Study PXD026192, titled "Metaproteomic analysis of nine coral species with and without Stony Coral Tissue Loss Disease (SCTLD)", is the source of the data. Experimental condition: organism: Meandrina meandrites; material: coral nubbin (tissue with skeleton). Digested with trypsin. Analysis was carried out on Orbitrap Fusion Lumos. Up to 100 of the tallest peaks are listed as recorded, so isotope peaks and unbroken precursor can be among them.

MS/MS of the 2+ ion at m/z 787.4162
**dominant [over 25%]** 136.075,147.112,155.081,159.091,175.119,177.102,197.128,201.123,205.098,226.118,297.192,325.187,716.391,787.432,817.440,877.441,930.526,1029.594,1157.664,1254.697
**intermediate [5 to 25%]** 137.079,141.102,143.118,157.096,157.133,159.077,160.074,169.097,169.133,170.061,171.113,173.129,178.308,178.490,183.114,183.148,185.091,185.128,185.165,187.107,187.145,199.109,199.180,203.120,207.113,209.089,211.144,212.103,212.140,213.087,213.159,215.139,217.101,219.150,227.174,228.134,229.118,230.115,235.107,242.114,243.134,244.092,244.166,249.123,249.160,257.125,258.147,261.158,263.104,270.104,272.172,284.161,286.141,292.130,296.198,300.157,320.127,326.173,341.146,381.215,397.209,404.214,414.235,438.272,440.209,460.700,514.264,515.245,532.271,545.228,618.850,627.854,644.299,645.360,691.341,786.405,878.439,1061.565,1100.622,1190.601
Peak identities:
147.11 → y1
177.10 → a2
205.10 → b2
226.12 → int. PGA
228.13 → int. GAV
258.15 → y2-H2O
292.13 → a3
320.13 → b3
325.19 → int. PGAV
341.15 → int. DPGA
404.21 → y3
414.24 → int. TAIQ
438.27 → int. PGAVL
514.26 → y4-H2O
515.25 → y4-NH3
532.27 → y4
545.23 → b6
618.85 → y12-H2O^2
627.85 → y12^2
644.30 → b7
645.36 → y5
716.39 → y6
817.44 → y7
930.53 → y8
1029.59 → y9
1100.62 → y10
1157.66 → y11
1254.70 → y12
Possible identities:
1) GFDPGAVLTAIQQEK (99%)
Molecular formula: C70H112N18O23; Precursor error: +2.0 ppm; Residues whose order the peaks leave open: G1-F2, Q13-E14